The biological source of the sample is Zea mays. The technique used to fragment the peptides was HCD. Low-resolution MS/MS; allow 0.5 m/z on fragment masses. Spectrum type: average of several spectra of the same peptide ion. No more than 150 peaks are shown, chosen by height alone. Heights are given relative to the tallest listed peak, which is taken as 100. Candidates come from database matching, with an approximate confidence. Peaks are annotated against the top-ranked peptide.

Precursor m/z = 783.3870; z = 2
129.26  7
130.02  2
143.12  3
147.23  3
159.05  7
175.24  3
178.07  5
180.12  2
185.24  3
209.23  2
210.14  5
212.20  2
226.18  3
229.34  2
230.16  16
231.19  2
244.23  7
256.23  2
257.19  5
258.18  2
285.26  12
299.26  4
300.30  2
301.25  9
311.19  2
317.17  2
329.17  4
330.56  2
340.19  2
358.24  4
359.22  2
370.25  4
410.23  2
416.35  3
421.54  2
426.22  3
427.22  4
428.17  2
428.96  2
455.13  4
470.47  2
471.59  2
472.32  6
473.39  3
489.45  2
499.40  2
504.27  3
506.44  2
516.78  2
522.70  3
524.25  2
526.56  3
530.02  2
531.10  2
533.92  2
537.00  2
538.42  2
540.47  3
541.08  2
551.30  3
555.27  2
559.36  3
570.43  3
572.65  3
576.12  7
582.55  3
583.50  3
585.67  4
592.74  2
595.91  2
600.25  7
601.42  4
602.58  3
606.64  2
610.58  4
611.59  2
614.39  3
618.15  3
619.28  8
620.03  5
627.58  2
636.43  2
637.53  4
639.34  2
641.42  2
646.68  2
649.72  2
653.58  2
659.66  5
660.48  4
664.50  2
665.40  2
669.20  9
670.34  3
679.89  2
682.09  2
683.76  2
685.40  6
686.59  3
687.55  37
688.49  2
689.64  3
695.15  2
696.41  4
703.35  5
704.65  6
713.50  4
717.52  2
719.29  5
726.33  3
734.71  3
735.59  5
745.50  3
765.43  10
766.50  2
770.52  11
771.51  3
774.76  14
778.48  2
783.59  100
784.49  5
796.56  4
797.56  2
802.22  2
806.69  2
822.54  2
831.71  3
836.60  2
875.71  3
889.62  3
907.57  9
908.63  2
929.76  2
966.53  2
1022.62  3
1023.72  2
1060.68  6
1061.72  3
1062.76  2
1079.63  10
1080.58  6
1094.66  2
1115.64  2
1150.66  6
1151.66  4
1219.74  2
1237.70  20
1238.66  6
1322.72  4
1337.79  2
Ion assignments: 129.26 y1-H2O, 147.23 y1, 159.05 b2, 212.20 b3-H2O, 226.18 y2-H2O, 230.16 b3, 244.23 y2, 301.25 y3, 311.19 b4-H2O, 329.17 b4, 358.24 y4, 416.35 b5, 427.22 b10++, 472.32 y5, 473.39 y5 M+1, 540.47 y11++, 576.12 y12++, 600.25 y6, 619.28 y13++, 641.42 b8-H2O, 696.41 y7-NH3, 704.65 y15++, 713.50 y7, 770.52 y8, 771.51 y8 M+1, 774.76 parent-H2O++, 778.48 b9-H2O, 796.56 b9, 797.56 b9 M+1, 907.57 y9, 908.63 y9 M+1, 966.53 b11, 1022.62 y10, 1023.72 y10 M+1, 1079.63 y11, 1080.58 y11 M+1, 1094.66 b12, 1150.66 y12, 1151.66 y12 M+1, 1219.74 y13-H2O, 1237.70 y13, 1238.66 y13 M+1, 1322.72 b15
Proposed peptide: TGAVSAGDHGLQNGGPK (confidence 99%)
Modifications: none; Formula: C64H104N22O24; Explained intensity: 35%; Backbone bonds with an ion: 15 of 16; Order not shown by the fragments: T1-G2